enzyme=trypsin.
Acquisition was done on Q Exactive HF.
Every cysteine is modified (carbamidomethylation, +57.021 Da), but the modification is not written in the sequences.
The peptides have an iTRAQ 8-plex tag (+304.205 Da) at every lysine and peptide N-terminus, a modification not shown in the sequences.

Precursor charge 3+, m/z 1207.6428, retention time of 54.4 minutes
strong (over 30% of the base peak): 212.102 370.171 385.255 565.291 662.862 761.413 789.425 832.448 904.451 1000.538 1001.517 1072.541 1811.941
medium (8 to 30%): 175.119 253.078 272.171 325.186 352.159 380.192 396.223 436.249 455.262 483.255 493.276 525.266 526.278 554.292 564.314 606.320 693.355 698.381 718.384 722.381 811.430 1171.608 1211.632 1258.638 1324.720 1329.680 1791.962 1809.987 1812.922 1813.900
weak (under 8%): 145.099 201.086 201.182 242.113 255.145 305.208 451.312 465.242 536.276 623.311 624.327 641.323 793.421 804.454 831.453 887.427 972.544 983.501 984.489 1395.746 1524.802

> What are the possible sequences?
MEPVAPAPNLAEVSVPGSQIASVAPN(+0.98)AFADLPR
ID confidence: firm

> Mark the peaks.
175.119: y1+, 201.086: internal AE, 212.102: internal PN, 242.113: internal PGS, 255.145: y2-NH3+, 272.171: y2+, 325.186: internal PNL, 370.171: internal PGSQ, 380.192: internal PAPN, 385.255: y3+, 396.223: internal APNL, 436.249: b1+, 483.255: y4-NH3+, 493.276: internal PAPNL, 525.266: internal PNLAE, 554.292: y5-NH3+, 564.314: internal PAPNLA, 565.291: b2+, 718.384: y6+, 761.413: b4+, 789.425: y7+, 804.454: a5+, 832.448: b5+, 887.427: y8-NH3+, 904.451: y8+, 972.544: a7+, 983.501: y9-H2O+, 984.489: y9-NH3+, 1000.538: b7+, 1001.517: y9+, 1072.541: y10+, 1171.608: y11+, 1211.632: b9+, 1258.638: y12+, 1324.720: b10+, 1329.680: y13+, 1395.746: b11+, 1524.802: b12+, 1791.962: b15-H2O+, 1809.987: b15+, 1811.941: y18+